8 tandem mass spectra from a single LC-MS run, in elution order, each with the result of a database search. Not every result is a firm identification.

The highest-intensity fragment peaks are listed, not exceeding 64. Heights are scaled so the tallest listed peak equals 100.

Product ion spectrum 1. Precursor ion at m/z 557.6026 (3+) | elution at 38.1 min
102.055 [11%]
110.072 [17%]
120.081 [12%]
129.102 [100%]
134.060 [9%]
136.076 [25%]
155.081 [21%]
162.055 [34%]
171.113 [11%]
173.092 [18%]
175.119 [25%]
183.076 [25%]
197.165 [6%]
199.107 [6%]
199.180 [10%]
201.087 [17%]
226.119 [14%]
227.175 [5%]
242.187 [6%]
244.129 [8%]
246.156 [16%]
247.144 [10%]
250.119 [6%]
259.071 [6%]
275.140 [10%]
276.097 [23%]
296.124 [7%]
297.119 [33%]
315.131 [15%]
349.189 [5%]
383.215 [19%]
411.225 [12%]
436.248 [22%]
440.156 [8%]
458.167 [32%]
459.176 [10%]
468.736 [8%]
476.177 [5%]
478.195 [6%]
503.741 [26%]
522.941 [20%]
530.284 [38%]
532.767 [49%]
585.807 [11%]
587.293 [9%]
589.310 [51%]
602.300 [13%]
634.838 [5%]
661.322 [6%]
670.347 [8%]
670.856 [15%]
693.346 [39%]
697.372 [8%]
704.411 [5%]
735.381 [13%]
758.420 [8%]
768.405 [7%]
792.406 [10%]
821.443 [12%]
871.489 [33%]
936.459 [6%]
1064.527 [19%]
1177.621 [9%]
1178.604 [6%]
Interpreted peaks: [(175.12, "y1"), (246.16, "y2"), (383.22, "y3"), (530.28, "y4"), (693.35, "y5"), (821.44, "y6"), (411.23, "y6 2+"), (468.74, "y7 2+"), (1064.53, "y9"), (532.77, "y9 2+"), (201.09, "b2"), (315.13, "b3"), (478.20, "b4"), (183.08, "b2-H2O"), (297.12, "b3-H2O"), (102.06, "a1"), (173.09, "a2"), (244.13, "internal DK"), (349.19, "internal YKG"), (110.07, "immonium H"), (120.08, "immonium F"), (136.08, "immonium Y")]
Proposed sequence: EANYKGADKYFHAR as its M+1 isotope, 75%; or EAN[+0.9840]YKGADKYFHAR, 15%
A deamidated peptide is hard to tell from a heavier isotope of the unmodified one.

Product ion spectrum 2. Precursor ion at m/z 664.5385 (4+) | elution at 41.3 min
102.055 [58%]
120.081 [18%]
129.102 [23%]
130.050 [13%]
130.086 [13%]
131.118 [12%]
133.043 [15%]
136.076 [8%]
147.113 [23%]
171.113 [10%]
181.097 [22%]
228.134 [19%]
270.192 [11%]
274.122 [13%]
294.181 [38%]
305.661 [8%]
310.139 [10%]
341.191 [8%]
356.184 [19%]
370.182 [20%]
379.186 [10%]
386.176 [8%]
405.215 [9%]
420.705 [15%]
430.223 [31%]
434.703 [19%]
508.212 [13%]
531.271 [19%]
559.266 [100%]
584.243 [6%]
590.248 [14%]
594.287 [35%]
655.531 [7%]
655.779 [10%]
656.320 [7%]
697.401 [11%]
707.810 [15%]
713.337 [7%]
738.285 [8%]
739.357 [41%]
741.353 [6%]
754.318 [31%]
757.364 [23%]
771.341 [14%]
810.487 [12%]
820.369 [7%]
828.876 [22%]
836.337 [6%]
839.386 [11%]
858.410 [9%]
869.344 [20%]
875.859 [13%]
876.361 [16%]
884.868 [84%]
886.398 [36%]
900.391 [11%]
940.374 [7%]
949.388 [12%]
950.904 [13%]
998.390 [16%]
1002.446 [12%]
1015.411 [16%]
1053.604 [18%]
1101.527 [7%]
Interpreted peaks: [(147.11, "y1"), (294.18, "y2"), (594.29, "y5"), (754.32, "y6"), (869.34, "y7"), (998.39, "y8"), (836.34, "y13 2+"), (884.87, "y14 2+"), (590.25, "y14 3+"), (949.39, "y15 2+"), (270.19, "b2"), (430.22, "b3"), (559.27, "b4"), (656.32, "b5"), (757.36, "b6"), (379.19, "b6 2+"), (707.81, "b11 2+"), (828.88, "b13 2+"), (950.90, "b15 2+"), (129.10, "y1-H2O"), (130.09, "y1-NH3"), (405.22, "y3-H2O"), (875.86, "y14-H2O 2+"), (876.36, "y14-NH3 2+"), (940.37, "y15-H2O 2+"), (739.36, "b6-H2O"), (370.18, "b6-H2O 2+"), (434.70, "b7-H2O 2+"), (820.37, "b13-NH3 2+"), (531.27, "a4"), (274.12, "internal LC[+57.0215]"), (771.34, "internal PC[+57.0215]RDLE"), (102.06, "immonium E"), (120.08, "immonium F"), (133.04, "immonium C(cam)")]
Proposed sequence: RLC[+57.0215]EPTEPC[+57.0215]RDLEEDC[+57.0215]GNEFK as its M+1 isotope, 99%

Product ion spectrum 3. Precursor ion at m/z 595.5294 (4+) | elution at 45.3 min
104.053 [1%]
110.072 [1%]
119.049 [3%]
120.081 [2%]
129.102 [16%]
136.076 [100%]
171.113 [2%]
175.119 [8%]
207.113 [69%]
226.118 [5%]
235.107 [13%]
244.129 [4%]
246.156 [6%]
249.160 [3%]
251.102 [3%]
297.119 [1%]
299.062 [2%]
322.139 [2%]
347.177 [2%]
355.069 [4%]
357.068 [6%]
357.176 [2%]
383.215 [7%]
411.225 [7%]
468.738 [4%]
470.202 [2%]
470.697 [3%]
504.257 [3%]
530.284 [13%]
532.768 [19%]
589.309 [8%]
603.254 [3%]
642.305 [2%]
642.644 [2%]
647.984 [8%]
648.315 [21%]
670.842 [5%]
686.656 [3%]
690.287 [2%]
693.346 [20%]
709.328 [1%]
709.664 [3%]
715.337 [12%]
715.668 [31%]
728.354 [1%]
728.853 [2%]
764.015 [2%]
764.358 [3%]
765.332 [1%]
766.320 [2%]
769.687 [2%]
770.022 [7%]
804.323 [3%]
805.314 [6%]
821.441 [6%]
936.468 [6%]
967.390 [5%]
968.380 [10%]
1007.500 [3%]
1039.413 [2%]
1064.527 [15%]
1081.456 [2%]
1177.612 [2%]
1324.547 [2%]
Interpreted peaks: [(175.12, "y1"), (246.16, "y2"), (383.22, "y3"), (530.28, "y4"), (693.35, "y5"), (347.18, "y5 2+"), (821.44, "y6"), (411.23, "y6 2+"), (936.47, "y7"), (468.74, "y7 2+"), (1007.50, "y8"), (504.26, "y8 2+"), (1064.53, "y9"), (532.77, "y9 2+"), (1177.61, "y10"), (589.31, "y10 2+"), (670.84, "y11 2+"), (728.35, "y12 2+"), (648.32, "y16 3+"), (686.66, "y17 3+"), (715.67, "y18 3+"), (770.02, "y19 3+"), (235.11, "b2"), (322.14, "b3"), (1039.41, "b9"), (207.11, "a2"), (171.11, "internal IG"), (244.13, "internal DK"), (251.10, "internal YS"), (357.18, "internal IGAD"), (104.05, "immonium M"), (110.07, "immonium H"), (120.08, "immonium F"), (136.08, "immonium Y"), (728.85, "y12 2+ isotope")]
Proposed sequence: AYSDMREAN[+0.9840]YIGADKYFHAR, 80%; or AYSDMREANYIGADKYFHAR as its M+1 isotope, 10%
A deamidated peptide is hard to tell from a heavier isotope of the unmodified one.

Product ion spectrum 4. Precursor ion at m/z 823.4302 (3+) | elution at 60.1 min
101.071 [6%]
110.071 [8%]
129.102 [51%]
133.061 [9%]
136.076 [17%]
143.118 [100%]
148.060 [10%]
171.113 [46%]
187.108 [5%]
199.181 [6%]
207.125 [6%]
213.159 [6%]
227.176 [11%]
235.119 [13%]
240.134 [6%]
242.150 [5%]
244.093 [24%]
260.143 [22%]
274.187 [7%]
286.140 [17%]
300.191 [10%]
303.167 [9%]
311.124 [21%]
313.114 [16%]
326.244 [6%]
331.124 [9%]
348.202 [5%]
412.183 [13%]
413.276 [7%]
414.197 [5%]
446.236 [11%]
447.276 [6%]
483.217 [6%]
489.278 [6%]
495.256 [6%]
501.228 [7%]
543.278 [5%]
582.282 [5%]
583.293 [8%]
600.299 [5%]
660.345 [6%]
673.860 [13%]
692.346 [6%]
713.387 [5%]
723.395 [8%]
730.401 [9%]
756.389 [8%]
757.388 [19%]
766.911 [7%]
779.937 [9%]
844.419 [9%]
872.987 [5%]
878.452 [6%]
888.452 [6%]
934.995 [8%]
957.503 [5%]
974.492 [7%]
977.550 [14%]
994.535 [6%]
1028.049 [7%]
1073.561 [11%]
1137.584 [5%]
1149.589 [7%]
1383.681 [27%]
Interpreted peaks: [(148.06, "y1"), (311.12, "y2"), (757.39, "y6"), (844.42, "y7"), (1383.68, "y12"), (692.35, "y12 2+"), (878.45, "y15 2+"), (935.00, "y16 2+"), (1028.05, "y18 2+"), (1149.59, "y20 2+"), (171.11, "b2"), (286.14, "b3"), (414.20, "b4"), (501.23, "b5"), (600.30, "b6"), (713.39, "b7"), (957.50, "b9"), (756.39, "b14 2+"), (483.22, "b5-H2O"), (582.28, "b6-H2O"), (143.12, "a2"), (187.11, "internal SV"), (199.18, "internal LL-CO"), (207.13, "internal PH-CO"), (213.16, "internal VL"), (227.18, "internal LL"), (235.12, "internal PH"), (244.09, "internal DQ"), (260.14, "internal MK"), (300.19, "internal SVL"), (313.11, "internal DQS-H2O"), (326.24, "internal VLL"), (331.12, "internal DQS"), (348.20, "internal PHL"), (413.28, "internal SVLL"), (101.07, "immonium Q"), (110.07, "immonium H"), (136.08, "immonium Y")]
Proposed sequence: AVDQSVLLMKPEAELSPHLVYE, 99%

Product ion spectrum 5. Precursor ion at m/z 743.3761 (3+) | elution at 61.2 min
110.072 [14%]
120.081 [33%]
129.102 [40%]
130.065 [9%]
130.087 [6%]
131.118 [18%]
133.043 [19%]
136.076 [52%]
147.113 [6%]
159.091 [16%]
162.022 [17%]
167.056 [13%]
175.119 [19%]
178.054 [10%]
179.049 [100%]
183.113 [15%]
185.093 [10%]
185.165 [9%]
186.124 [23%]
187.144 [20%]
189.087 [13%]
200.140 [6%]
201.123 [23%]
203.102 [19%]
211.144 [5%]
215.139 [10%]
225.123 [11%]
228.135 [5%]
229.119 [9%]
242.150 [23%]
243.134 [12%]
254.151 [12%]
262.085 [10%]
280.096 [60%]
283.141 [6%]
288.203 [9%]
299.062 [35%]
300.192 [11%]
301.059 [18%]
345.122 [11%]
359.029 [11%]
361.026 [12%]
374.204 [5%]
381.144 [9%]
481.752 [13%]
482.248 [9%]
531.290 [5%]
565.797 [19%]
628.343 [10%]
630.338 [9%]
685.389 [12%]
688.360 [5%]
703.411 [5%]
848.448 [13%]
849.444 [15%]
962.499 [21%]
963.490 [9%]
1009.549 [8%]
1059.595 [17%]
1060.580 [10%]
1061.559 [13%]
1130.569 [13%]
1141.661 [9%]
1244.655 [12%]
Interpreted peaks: [(179.05, "y1"), (280.10, "y2"), (381.14, "y3"), (189.09, "b2"), (374.20, "b4"), (685.39, "b7"), (848.45, "b8"), (962.50, "b9"), (481.75, "b9 2+"), (1061.56, "b10"), (531.29, "b10 2+"), (262.09, "y2-H2O"), (565.80, "b11-H2O 2+"), (1244.66, "b12-NH3"), (300.19, "internal VSL"), (133.04, "immonium C(cam)"), (136.08, "immonium Y")]
Proposed sequence: STGKPTLYNVSLVLSDTATTC[+57.0215], 90%

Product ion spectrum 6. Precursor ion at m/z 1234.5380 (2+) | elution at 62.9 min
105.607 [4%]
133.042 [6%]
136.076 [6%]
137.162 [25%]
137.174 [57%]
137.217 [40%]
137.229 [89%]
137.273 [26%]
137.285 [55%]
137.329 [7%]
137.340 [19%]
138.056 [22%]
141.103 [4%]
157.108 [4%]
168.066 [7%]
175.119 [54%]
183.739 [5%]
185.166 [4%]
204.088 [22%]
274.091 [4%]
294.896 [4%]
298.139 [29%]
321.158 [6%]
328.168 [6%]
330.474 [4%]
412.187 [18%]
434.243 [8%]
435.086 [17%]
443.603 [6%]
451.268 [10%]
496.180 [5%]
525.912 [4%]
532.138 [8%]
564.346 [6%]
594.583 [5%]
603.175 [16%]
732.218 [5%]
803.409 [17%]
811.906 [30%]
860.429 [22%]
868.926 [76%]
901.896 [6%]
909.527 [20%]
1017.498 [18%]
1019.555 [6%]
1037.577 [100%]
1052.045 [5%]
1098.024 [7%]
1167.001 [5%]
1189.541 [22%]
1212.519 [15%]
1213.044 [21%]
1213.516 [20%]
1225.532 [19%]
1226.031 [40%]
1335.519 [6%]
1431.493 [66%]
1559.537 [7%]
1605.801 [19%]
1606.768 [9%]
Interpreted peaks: [(175.12, "y1"), (451.27, "y3"), (564.35, "y4"), (909.53, "y7"), (1037.58, "y8"), (811.91, "y13 2+"), (868.93, "y14 2+"), (1017.50, "y17 2+"), (435.09, "b3"), (532.14, "b4"), (603.18, "b5"), (732.22, "b6"), (1431.49, "b12"), (1559.54, "b13"), (157.11, "y1-H2O"), (321.16, "y2-NH3"), (434.24, "y3-NH3"), (1019.56, "y8-H2O"), (1605.80, "y13-NH3"), (803.41, "y13-NH3 2+"), (860.43, "y14-NH3 2+"), (1225.53, "p-H2O 2+"), (1226.03, "p-NH3 2+"), (298.14, "internal PAE"), (133.04, "immonium C(cam)"), (136.08, "immonium Y")]
Proposed sequence: C[+39.9949]MC[+57.0215]PAENPGC[+57.0215]RDQPFTILYR, 75%; or another sequence or form, 25%

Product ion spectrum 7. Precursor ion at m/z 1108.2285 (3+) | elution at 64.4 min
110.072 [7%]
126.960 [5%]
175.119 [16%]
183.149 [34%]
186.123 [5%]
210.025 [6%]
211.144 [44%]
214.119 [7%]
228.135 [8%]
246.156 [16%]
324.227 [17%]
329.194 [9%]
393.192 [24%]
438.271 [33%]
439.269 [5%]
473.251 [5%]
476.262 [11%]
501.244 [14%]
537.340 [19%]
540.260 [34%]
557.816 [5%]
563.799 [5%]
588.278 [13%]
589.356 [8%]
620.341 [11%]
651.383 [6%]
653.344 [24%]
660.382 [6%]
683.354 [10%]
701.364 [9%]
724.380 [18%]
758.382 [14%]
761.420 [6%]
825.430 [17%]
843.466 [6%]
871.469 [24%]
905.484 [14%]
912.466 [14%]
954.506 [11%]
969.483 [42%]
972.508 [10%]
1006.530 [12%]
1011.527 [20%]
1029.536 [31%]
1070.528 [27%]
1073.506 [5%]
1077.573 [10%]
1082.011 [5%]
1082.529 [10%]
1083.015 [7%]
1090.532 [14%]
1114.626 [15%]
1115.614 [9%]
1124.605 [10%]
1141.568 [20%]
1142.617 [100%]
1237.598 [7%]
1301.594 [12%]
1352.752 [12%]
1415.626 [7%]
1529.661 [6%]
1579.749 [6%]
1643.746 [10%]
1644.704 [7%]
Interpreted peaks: [(175.12, "y1"), (246.16, "y2"), (393.19, "y3"), (540.26, "y4"), (653.34, "y5"), (724.38, "y6"), (825.43, "y7"), (912.47, "y8"), (969.48, "y9"), (1070.53, "y10"), (1141.57, "y11"), (1301.59, "y12"), (1090.53, "y20 2+"), (501.24, "b4"), (588.28, "b5"), (701.36, "b6"), (758.38, "b7"), (871.47, "b8"), (972.51, "b9"), (1029.54, "b10"), (1142.62, "b11"), (620.34, "b12 2+"), (1352.75, "b13"), (329.19, "y3-CH4SO"), (476.26, "y4-CH4SO"), (660.38, "y6-CH4SO"), (905.48, "y9-CH4SO"), (1006.53, "y10-CH4SO"), (1077.57, "y11-CH4SO"), (1237.60, "y12-CH4SO"), (1082.01, "y20-NH3 2+"), (683.35, "b6-H2O"), (954.51, "b9-H2O"), (1011.53, "b10-H2O"), (1124.61, "b11-H2O"), (473.25, "a4"), (1114.63, "a11"), (183.15, "internal IP-CO"), (186.12, "internal NV-CO"), (211.14, "internal IP"), (214.12, "internal NV"), (228.14, "internal IN"), (324.23, "internal IPI"), (438.27, "internal PIIN"), (537.34, "internal PIINV"), (651.38, "internal PIINVN"), (110.07, "immonium H")]
Proposed sequence: SIYHSLGLTGIPIINVNNNC[+57.0215]ATGSTALFM[+15.9949]AR as its M+1 isotope, 99%

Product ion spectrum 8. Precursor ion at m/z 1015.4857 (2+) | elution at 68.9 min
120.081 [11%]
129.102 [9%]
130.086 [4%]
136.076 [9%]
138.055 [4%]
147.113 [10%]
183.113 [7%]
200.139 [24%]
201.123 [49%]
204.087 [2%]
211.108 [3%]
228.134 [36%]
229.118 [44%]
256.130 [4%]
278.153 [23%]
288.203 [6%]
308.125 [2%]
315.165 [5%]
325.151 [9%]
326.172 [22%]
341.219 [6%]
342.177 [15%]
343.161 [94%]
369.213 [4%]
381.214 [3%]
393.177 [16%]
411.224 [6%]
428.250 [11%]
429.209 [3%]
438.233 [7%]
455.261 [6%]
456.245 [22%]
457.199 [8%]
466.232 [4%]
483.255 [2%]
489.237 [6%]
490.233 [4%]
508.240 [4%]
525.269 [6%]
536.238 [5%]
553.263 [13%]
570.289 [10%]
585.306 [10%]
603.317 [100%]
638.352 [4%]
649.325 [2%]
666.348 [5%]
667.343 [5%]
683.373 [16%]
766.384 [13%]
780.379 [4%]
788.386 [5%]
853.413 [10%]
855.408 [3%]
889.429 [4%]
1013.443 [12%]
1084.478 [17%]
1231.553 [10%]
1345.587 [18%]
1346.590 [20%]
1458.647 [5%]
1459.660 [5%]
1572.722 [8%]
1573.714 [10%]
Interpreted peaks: [(147.11, "y1"), (278.15, "y2"), (393.18, "y3"), (603.32, "y5"), (766.38, "y6"), (853.41, "y7"), (1013.44, "y8"), (1084.48, "y9"), (1231.55, "y10"), (1345.59, "y11"), (1572.72, "y13"), (229.12, "b2"), (343.16, "b3"), (456.25, "b4"), (570.29, "b5"), (683.37, "b6"), (129.10, "y1-H2O"), (130.09, "y1-NH3"), (489.24, "y4-NH3"), (585.31, "y5-H2O"), (211.11, "b2-H2O"), (325.15, "b3-H2O"), (438.23, "b4-H2O"), (553.26, "b5-NH3"), (666.35, "b6-NH3"), (201.12, "a2"), (315.17, "a3"), (428.25, "a4"), (200.14, "internal LN-CO"), (228.13, "internal LN"), (326.17, "internal PLD"), (341.22, "internal LNI"), (342.18, "internal NIN"), (455.26, "internal LNIN"), (120.08, "immonium F"), (136.08, "immonium Y"), (1346.59, "y11 isotope"), (1573.71, "y13 isotope")]
Proposed sequence: DLNININFAC[+57.0215]SYPLDMK as its M+2 isotope, 98%

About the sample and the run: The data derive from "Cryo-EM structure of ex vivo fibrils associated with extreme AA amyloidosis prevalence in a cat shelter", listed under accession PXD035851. Species sampled: Felis catus. Conditions of this sample: strain: domestic short hair; material: kidney; health: AA amyloidosis with renal failure; setting: animal shelter. Digested with trypsin. Fragmentation was carried out by HCD, with Q Exactive as the instrument.